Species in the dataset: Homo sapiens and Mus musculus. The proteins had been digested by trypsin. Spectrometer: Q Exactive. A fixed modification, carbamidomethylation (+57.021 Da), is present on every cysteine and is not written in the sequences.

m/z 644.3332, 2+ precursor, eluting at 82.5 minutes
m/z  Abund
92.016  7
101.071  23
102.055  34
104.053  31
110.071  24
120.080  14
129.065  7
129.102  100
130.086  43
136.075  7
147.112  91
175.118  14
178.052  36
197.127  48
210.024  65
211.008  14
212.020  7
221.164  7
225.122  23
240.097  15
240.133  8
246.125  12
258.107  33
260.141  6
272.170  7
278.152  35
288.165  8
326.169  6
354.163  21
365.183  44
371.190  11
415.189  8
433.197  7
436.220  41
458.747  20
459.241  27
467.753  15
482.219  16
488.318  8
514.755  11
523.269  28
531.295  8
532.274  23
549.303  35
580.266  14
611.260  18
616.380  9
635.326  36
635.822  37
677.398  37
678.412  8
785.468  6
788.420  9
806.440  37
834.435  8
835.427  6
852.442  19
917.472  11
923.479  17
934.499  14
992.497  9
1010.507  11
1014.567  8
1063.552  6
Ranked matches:
  [-17.0265]-QIEQEKLASMK (prob. 0.99)
PTMs: cyclisation to pyroglutamate on the N-terminus
Formula: C55H94N14O19S
Precursor mass error: -1.7 ppm
Share of listed intensity explained: 75%
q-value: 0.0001
Taxon: Homo sapiens
Order not fixed by the main ion series: Q1-I2
Fragment matches: 101.071 -> imm(Q) | 102.055 -> imm(E) | 104.053 -> imm(M) | 129.102 -> y1-H2O | 130.086 -> y1-NH3 | 147.112 -> y1 | 197.127 -> a2 | 225.122 -> b2 | 240.097 -> internal-EQ-H2O | 258.107 -> internal-EQ | 260.141 -> y2-H2O | 278.152 -> y2 | 326.169 -> a3 | 354.163 -> b3 | 365.183 -> y3 | 371.190 -> internal-IEQ | 436.220 -> y4 | 458.747 -> y8-H2O++ | 459.241 -> y8-NH3++ | 467.753 -> y8++ | 482.219 -> b4 | 523.269 -> y9-H2O++ | 531.295 -> y5-H2O | 532.274 -> y9++ | 549.303 -> y5 | 611.260 -> b5 | 635.326 -> precursor-H2O++ | 635.822 -> precursor-NH3++ | 677.398 -> y6 | 806.440 -> y7 | 834.435 -> b7-H2O | 852.442 -> b7 | 917.472 -> y8-NH3 | 923.479 -> b8 | 934.499 -> y8 | 992.497 -> b9-H2O | 1010.507 -> b9